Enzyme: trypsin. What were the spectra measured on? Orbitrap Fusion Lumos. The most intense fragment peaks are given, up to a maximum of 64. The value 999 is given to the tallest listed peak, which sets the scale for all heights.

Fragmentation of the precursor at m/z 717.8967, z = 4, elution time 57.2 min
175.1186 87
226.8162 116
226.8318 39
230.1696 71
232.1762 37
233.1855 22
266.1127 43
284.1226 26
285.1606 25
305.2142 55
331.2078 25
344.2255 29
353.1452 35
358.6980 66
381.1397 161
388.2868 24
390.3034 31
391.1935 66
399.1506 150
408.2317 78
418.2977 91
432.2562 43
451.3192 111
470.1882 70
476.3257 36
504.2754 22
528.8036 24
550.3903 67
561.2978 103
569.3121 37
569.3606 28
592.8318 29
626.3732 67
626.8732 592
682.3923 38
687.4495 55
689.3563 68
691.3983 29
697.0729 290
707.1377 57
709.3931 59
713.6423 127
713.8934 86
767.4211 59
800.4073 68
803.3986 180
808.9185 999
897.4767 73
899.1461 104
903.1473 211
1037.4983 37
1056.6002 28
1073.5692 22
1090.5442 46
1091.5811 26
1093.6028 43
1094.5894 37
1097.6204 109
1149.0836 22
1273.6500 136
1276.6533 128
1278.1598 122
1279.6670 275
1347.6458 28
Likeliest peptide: [TMTpro]-ITK[TMTpro]GEDLREQGYMGLHTVGR (99%)
Mods: a TMTpro tag on the N-terminus and a TMTpro tag on K3; Precursor error: +0.1 ppm; Share of listed intensity explained: 41%; Bonds covered: 11 of 19; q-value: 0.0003; Measured neutral mass: 2867.558 Da; Residues whose order the peaks leave open: T2-K3, G4-E5, L7-R8, E9-Q10, G11-G14, V18-G19
Assigned peaks:
mz,ion
175.12,y1 +R
331.21,y3 +VG
432.26,y4 +T
569.31,y5 +H
285.16,y5++
682.39,y6 +L
1090.54,y10
1347.65,y12 +EQ
808.92,y14++ +LR
418.30,b1 +[TMTpro]-I
476.33,b3++ +TK[TMTpro]
569.36,b5++ +GE
626.87,b6++ +D
767.42,b15+++
800.41,y14-NH3++
390.30,a1
713.64,prec-NH3++++
305.21,intact tag
713.89,prec-NH3++++ M+1